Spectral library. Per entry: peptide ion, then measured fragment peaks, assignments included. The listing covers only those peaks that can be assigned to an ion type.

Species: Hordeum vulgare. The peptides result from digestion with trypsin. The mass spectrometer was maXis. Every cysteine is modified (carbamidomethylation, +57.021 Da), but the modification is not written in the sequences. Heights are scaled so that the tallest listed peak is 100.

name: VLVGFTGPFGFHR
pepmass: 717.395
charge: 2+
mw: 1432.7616
mass: [817.412,417.248,918.465,760.394,369.250,488.324,516.272,312.179,405.217,312.228,1221.625,306.146,516.320,304.165,459.248,1065.530,1122.555,288.136,646.307,295.150]
rel: [100,60,59,55,50,43,43,33,32,26,22,20,20,19,17,16,15,12,11,11]
ann: ["y7","int LVGF","y8","y6","b4","a5","y4","y2","int VGFT","b3","y11","int GFT","b5","int VGF","y3","y9","y10","int GFT-H2O","y5-NH3","y2-NH3"]
ID confidence: 99%

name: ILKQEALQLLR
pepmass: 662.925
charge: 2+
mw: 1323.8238
mass: [970.578,842.515,713.470,483.331,529.349,642.433,1098.670,401.291,288.203,612.374,465.318,355.274,549.839,457.246,683.411,953.538,512.321,499.288,824.505,337.258]
rel: [100,97,64,49,46,45,33,27,25,22,21,18,17,10,10,9,9,7,7,7]
ann: ["y8","y7","y6","b4","y4","y5","y9","y3","y2","b5","b4-H2O","b3","y9 2+","int KQEA","b6","y8-NH3","y4-NH3","int LKQE","y7-H2O","b3-H2O"]
ID confidence: 99%

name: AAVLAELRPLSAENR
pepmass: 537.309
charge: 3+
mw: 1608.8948
mass: [786.414,628.344,289.164,355.237,684.886,470.275,528.304,327.239,576.279,284.198,272.137,400.200,592.821,519.298]
rel: [100,91,91,62,48,39,35,35,32,32,27,25,20,16]
ann: ["y7","y11 2+","y2","b4","y12 2+","int AELR","y9 2+","a4","y5","int AVL","y2-NH3","y3-H2O","y10 2+","y9-H2O 2+"]
ID confidence: 99%